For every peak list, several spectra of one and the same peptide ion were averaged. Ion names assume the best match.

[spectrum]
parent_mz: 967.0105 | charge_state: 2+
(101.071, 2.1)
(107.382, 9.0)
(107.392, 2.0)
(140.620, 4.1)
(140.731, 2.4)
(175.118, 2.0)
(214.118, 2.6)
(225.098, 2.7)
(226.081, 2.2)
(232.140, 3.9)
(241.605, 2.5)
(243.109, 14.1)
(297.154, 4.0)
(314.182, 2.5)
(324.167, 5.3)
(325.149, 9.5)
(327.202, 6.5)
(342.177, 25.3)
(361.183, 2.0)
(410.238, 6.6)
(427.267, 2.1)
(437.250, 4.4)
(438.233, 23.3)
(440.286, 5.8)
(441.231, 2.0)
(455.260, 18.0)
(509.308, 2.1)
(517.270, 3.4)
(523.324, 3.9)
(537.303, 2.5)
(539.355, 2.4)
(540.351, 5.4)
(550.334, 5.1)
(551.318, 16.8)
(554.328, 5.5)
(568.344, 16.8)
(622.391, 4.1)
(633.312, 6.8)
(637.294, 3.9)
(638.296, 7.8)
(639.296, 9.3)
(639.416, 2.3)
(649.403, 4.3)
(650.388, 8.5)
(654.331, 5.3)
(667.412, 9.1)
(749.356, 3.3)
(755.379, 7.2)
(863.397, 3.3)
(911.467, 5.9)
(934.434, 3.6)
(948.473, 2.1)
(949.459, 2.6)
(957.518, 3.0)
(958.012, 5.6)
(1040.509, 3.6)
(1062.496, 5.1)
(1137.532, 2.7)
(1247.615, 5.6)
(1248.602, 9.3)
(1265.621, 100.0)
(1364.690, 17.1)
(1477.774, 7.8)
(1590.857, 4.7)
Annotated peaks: a1 101.07, internal NV 214.12, b2-H2O 225.10, b2-NH3 226.08, b2 243.11, a3 314.18, b3-H2O 324.17, b3-NH3 325.15, internal NVL 327.20, b3 342.18, a4 427.27, b4-H2O 437.25, b4-NH3 438.23, internal NVLL 440.29, b4 455.26, y5 517.27, a5 540.35, b5-H2O 550.33, b5-NH3 551.32, b5 568.34, a6 639.42, b6-H2O 649.40, b6-NH3 650.39, y6 654.33, b6 667.41, y7 755.38, y9 911.47, p-H2O²⁺ 958.01, y10 1040.51, y12-H2O 1248.60
Assignment: QNVLLVPQ(+0.98)EGVTHNAQGK
Certainty: firm
Modifications: deamidation on Q8
Bond coverage: 10 of 17

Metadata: Sample origin: Escherichia coli. The method of fragmentation was HCD.